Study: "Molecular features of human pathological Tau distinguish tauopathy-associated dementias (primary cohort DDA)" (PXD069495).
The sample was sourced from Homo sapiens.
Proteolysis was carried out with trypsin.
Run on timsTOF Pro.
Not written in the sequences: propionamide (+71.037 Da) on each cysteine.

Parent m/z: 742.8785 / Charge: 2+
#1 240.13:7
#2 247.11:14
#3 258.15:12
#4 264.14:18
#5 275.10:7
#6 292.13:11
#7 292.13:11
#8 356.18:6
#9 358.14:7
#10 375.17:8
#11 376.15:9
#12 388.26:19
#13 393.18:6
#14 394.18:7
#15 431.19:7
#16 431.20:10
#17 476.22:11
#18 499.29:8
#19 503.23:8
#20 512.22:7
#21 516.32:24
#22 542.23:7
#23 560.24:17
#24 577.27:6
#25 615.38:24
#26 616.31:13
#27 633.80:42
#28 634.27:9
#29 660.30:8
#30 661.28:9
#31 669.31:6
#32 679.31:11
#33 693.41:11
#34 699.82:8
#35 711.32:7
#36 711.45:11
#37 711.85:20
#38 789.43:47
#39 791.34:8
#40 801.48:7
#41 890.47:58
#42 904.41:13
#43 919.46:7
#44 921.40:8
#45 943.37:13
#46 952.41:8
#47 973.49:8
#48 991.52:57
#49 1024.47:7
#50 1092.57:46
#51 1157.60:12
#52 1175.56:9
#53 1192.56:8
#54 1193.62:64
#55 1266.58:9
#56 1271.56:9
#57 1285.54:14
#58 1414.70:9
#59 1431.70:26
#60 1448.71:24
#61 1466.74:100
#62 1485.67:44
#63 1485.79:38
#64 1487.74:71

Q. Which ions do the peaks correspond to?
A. y3 = 388.26, y4 = 516.32, y5 = 615.38, y6 = 789.43, y7 = 890.47, y8 = 991.52, y9 = 1092.57, y10 = 1193.62, b2 = 292.13, b3 = 393.18, y2-NH3 = 258.15, y4-NH3 = 499.29, b2-NH3 = 275.10, b3-H2O = 375.17, b3-NH3 = 376.15, b4-H2O = 476.22, b5-H2O = 577.27, b8-NH3 = 952.41, b10-H2O = 1192.56, a2 = 264.14, internal TCVQ = 503.23

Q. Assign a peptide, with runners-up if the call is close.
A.
* QYTTTTCVQLQK, 99%

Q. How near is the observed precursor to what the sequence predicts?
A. The error is +5.6 ppm relative to the theoretical m/z of 742.8743.

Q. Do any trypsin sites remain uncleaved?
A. Zero missed sites.

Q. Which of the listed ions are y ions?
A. y3, y4, y5, y6, y7, y8, y9 and y10.